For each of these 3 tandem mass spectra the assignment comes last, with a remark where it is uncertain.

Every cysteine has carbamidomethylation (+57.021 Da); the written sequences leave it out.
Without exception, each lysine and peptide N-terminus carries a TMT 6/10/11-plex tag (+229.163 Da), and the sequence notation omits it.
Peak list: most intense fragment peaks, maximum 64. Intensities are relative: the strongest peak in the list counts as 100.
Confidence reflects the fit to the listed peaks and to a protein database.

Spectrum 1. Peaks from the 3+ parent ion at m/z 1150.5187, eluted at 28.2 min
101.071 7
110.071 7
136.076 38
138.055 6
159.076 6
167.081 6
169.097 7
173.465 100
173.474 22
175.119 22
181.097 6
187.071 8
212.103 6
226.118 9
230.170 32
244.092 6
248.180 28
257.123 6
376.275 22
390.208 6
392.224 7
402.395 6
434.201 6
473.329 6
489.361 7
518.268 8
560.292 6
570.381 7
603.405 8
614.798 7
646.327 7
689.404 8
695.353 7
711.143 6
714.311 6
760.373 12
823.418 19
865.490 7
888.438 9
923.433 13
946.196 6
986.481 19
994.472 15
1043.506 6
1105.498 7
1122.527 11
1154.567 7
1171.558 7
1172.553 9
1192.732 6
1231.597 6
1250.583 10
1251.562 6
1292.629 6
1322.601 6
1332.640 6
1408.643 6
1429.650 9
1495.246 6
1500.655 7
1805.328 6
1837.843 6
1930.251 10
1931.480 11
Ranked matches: {"TSYNQYGQGEAASYYQ[Deamidated]SAQQAYNQQSQR": "very low, 25%", "TSYNQYGQGEAASYYQSAQQAYNQQSQR with an M+1 precursor": "very low, 25%", "TSYNQYGQGEAASYYQSAQ[Deamidated]QAYNQQSQR": "very low, 20%", "TSYNQYGQ[Deamidated]GEAASYYQSAQQAYNQQSQR": "very low, 15%"}
Neutral mass: 3448.534 Da
Peak annotations for the leading candidate:
| m/z | ion |
|---|---|
| 175.12 | y1 |
| 390.21 | y3 |
| 518.27 | y4 |
| 646.33 | y5 |
| 760.37 | y6 |
| 923.43 | y7 |
| 994.47 | y8 |
| 1122.53 | y9 |
| 1250.58 | y10 |
| 1408.64 | y12 |
| 695.35 | b4 |
| 823.42 | b5 |
| 986.48 | b6 |
| 1043.51 | b7 |
| 1171.56 | b8 |
| 1105.50 | y9-NH3 |
| 101.07 | imm(Q) |
| 136.08 | imm(Y) |
| 230.17 | tag ion |
| 1172.55 | b8 iso1 |

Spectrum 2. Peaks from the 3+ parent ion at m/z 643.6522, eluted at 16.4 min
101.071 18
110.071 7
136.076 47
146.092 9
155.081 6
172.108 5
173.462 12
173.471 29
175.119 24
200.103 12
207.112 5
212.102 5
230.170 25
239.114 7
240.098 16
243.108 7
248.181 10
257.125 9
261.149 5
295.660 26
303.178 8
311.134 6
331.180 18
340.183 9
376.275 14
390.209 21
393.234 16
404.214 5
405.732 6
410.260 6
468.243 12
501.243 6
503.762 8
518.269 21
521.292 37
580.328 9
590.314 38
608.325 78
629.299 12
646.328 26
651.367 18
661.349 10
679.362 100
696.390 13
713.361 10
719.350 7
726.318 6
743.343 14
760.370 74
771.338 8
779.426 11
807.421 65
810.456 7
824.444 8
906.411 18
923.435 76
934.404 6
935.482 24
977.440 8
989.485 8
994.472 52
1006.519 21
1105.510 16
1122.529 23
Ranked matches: {"YQSAQQAYNQQSQR": "high, 99%"}
Modified residues: only the fixed ones
Formula: C78[13C]4H126N25[15N]O28
Precursor mass error: +0.4 ppm
Bond coverage: 13 of 13
Neutral mass: 1927.935 Da
Specificity: one end was not made by the enzyme
Residues the ladder does not order: none
Peak annotations:
| m/z | ion |
|---|---|
| 175.12 | y1 |
| 303.18 | y2 |
| 390.21 | y3 |
| 518.27 | y4 |
| 646.33 | y5 |
| 760.37 | y6 |
| 923.44 | y7 |
| 994.47 | y8 |
| 1122.53 | y9 |
| 393.23 | b1 |
| 521.29 | b2 |
| 608.33 | b3 |
| 679.36 | b4 |
| 807.42 | b5 |
| 935.48 | b6 |
| 1006.52 | b7 |
| 501.24 | y4-NH3 |
| 629.30 | y5-NH3 |
| 743.34 | y6-NH3 |
| 906.41 | y7-NH3 |
| 977.44 | y8-NH3 |
| 1105.51 | y9-NH3 |
| 590.31 | b3-H2O |
| 661.35 | b4-H2O |
| 989.49 | b7-NH3 |
| 580.33 | a3 |
| 651.37 | a4 |
| 779.43 | a5 |
| 172.11 | internal-AQ-CO |
| 200.10 | internal-AQ |
| 243.11 | internal-NQ |
| 257.13 | internal-QQ |
| 101.07 | imm(Q) |
| 136.08 | imm(Y) |
| 230.17 | tag ion |

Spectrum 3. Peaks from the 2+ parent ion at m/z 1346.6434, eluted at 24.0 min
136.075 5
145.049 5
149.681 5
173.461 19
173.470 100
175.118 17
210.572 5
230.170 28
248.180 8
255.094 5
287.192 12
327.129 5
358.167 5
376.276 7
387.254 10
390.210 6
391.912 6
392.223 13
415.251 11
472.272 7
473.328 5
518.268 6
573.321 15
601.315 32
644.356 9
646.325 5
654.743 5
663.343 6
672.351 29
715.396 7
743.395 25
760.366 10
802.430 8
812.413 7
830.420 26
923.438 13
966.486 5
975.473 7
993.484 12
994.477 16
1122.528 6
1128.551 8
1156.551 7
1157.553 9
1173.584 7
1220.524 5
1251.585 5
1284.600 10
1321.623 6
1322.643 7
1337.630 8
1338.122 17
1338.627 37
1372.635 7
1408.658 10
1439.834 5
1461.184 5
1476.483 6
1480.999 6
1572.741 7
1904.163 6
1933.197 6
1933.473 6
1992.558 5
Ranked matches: {"GQGEAASYYQSAQQAYNQQSQR": "high, 99%"}
Modified residues: only the fixed ones
Formula: C110[13C]4H171N34[15N]O41
Precursor mass error: +9.1 ppm
Bond coverage: 19 of 21
Neutral mass: 2691.272 Da
Specificity: one end was not made by the enzyme
Residues the ladder does not order: A12-Q13, S20-Q21
Peak annotations:
| m/z | ion |
|---|---|
| 175.12 | y1 |
| 390.21 | y3 |
| 518.27 | y4 |
| 646.33 | y5 |
| 760.37 | y6 |
| 923.44 | y7 |
| 994.48 | y8 |
| 1122.53 | y9 |
| 1321.62 | y11 |
| 1408.66 | y12 |
| 287.19 | b1 |
| 415.25 | b2 |
| 472.27 | b3 |
| 601.32 | b4 |
| 672.35 | b5 |
| 743.40 | b6 |
| 830.42 | b7 |
| 993.48 | b8 |
| 1156.55 | b9 |
| 1284.60 | b10 |
| 812.41 | b7-H2O |
| 975.47 | b8-H2O |
| 387.25 | a2 |
| 573.32 | a4 |
| 644.36 | a5 |
| 715.40 | a6 |
| 802.43 | a7 |
| 1128.55 | a9 |
| 1337.63 | prec-H2O²⁺ |
| 1338.12 | prec-NH3²⁺ |
| 136.08 | imm(Y) |
| 230.17 | tag ion |
| 1157.55 | b9 iso1 |
| 1338.63 | prec-NH3²⁺ iso1 |

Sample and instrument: Sample origin: Thermochaetoides thermophila. The digestion used trypsin. Acquisition details: instrument Q Exactive Plus, fragmentation HCD.